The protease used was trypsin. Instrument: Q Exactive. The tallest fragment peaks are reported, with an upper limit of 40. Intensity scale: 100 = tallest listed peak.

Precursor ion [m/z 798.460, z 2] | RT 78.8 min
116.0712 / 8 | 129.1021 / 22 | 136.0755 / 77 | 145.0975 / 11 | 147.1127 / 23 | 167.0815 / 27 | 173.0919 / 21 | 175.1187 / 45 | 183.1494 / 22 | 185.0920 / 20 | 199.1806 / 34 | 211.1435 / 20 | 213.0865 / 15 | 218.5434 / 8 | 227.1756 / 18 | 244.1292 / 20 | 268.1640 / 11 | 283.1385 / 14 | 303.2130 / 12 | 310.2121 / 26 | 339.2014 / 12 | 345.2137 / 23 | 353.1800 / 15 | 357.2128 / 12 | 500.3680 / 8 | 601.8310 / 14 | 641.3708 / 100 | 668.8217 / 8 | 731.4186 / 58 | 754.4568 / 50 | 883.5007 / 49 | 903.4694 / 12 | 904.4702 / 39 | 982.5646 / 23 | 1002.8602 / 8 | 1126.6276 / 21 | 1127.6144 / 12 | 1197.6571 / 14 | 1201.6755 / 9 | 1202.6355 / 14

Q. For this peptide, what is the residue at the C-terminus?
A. Arginine (R)

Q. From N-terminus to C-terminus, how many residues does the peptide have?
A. 16 residues.

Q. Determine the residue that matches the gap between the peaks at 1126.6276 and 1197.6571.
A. The residue matching the gap of 71.0295 is alanine (A), residue mass 71.0371.

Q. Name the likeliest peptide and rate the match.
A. IITAAGSVEIPALGQR, confident

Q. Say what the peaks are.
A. 175.12 (y1), 199.18 (a2), 227.18 (b2), 244.13 (internal TAA), 310.21 (b3-H2O), 339.20 (internal PALG), 357.21 (internal ITAA), 641.37 (y6), 754.46 (y7), 883.50 (y8), 982.56 (y9), 1126.63 (y11), 1197.66 (y12)

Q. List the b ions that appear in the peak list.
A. b2.

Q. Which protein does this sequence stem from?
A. Bacterial PH domain protein (BG04_4385, A0A0B6AV69), residues 125 to 140.

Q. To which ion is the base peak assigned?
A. m/z 641.3708 represents y6, namely the last 6 residues (PALGQR), charge 1+.